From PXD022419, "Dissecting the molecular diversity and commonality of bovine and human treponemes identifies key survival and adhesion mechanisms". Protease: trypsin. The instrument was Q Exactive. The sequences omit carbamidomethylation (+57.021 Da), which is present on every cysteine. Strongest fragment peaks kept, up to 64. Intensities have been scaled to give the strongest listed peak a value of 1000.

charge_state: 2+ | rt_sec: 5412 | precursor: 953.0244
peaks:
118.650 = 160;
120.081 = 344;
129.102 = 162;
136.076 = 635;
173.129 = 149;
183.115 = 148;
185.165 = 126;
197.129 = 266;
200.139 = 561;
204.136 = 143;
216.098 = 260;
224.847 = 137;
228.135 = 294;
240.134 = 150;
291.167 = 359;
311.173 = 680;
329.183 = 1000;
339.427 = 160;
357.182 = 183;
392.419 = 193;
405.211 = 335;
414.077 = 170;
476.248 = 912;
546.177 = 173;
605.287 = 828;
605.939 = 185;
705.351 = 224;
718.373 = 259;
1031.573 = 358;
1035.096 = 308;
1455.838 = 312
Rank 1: LTNLFDGLSLLIEANSGK
ID confidence: 0.90
PTMs: none
Molecular formula: C85H141N21O28
Precursor mass error: +4.6 ppm
Explained intensity: 66%
Cleavages seen: 8 of 17
Measured neutral mass: 1904.034 Da
Stretches of unproven order: L1-N3, L4-L8, S9-L11, G17-K18
Annotation: 204.136 -> y2 | 291.167 -> y3 | 405.211 -> y4 | 476.248 -> y5 | 605.287 -> y6 | 718.373 -> y7 | 1031.573 -> y10 | 329.183 -> b3 | 129.102 -> y1-H2O | 197.129 -> b2-H2O | 311.173 -> b3-H2O | 200.139 -> internal-NL-CO | 216.098 -> internal-TN | 228.135 -> internal-NL | 120.081 -> imm F